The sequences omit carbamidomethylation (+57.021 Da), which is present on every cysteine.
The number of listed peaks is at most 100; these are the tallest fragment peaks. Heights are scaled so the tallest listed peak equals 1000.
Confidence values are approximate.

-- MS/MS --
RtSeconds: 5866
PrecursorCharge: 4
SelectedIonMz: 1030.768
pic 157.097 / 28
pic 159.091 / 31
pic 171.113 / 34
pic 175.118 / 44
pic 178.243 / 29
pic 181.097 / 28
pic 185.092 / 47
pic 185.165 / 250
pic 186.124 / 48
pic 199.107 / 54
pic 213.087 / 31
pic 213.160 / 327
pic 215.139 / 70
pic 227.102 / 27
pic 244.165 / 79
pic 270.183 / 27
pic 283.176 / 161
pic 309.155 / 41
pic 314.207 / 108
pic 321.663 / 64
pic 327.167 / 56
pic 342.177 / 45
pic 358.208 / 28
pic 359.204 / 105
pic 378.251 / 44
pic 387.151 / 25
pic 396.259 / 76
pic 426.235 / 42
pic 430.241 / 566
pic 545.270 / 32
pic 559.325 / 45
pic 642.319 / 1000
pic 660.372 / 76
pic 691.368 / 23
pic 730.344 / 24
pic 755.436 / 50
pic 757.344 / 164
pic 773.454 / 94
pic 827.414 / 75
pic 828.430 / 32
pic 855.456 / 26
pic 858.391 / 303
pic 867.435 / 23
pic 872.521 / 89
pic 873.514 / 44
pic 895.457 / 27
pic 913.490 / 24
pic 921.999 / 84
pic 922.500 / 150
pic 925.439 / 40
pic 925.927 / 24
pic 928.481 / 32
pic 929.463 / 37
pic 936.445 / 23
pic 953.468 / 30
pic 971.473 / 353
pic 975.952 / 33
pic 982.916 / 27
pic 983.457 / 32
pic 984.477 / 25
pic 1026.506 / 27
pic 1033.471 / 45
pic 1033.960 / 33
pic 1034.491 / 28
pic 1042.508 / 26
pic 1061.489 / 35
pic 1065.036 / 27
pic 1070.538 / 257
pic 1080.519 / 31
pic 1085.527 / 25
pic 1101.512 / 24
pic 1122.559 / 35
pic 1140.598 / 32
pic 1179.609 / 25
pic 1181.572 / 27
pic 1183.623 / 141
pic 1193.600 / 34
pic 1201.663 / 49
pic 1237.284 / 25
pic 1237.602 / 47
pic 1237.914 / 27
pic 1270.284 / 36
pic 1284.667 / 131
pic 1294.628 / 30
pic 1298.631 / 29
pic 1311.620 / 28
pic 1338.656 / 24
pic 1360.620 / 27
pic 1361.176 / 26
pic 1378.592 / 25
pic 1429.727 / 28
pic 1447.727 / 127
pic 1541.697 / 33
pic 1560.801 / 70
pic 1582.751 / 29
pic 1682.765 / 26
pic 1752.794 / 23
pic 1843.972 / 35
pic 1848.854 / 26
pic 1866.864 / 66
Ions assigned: 175.118 is y1 +R; 359.204 is y3 +PS; 430.241 is y4 +A; 545.270 is y5 +D; 642.319 is y6 +P; 321.663 is y6(2+); 757.344 is y7 +D; 858.391 is y8 +T; 971.473 is y9 +L; 1070.538 is y10 +V; 1183.623 is y11 +L; 1284.667 is y12 +T; 1447.727 is y13 +Y; 1560.801 is y14 +L; 921.999 is y17(2+) +PGK; 1298.631 is y23(2+); 1237.284 is y33(3+); 213.160 is b2 +VL; 314.207 is b3 +T; 1140.598 is b10; 342.177 is y3-NH3; 953.468 is y9-H2O; 1429.727 is y13-H2O; 913.490 is y17-NH3(2+); 185.165 is a2; 1026.506 is precursor-NH3(4+); 157.097 is int(PS-CO); 171.113 is int(GL); 181.097 is int(TP-H2O); 185.092 is int(PS); 186.124 is int(GK); 199.107 is int(TP); 213.087 is int(DP); 215.139 is int(LT); 283.176 is int(PGK); 309.155 is int(PTQ-H2O); 327.167 is int(PTQ); 396.259 is int(PGKL); 426.235 is int(PTQV); 559.325 is int(PGKLY); 660.372 is int(PGKLYT); 159.091 is imm. W; 922.500 is y17(2+)+i
Top candidate: VLTPTQVMNRPSSIS(ph)WDGLDPGKLYTLVLTDPDAPSR
Confidence in the match: 35%
Alternative assignments: VLTPTQVMNRPSS(ph)ISWDGLDPGKLYTLVLTDPDAPSR 25%; VLTPTQVMNRPS(ph)SISWDGLDPGKLYTLVLTDPDAPSR 20%; VLTPT(ph)QVMNRPSSISWDGLDPGKLYTLVLTDPDAPSR 15%
Protein match: Phosphatidylethanolamine-binding protein 1 (Pebp1, P70296)
Precursor neutral mass: 4119.043 Da

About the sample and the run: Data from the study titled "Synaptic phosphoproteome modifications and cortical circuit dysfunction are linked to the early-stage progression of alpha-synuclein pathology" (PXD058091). The origin of the sample is Mus musculus. Recorded for this sample: strain: C57; material: sensorimotor cortex homogenate; treatment: alpha-synuclein preformed fibrils; time: 3 months post-injection; extract: phosphopeptide enrichment (PolyMAC). Protease: trypsin. Acquired on Orbitrap Fusion Lumos with HCD.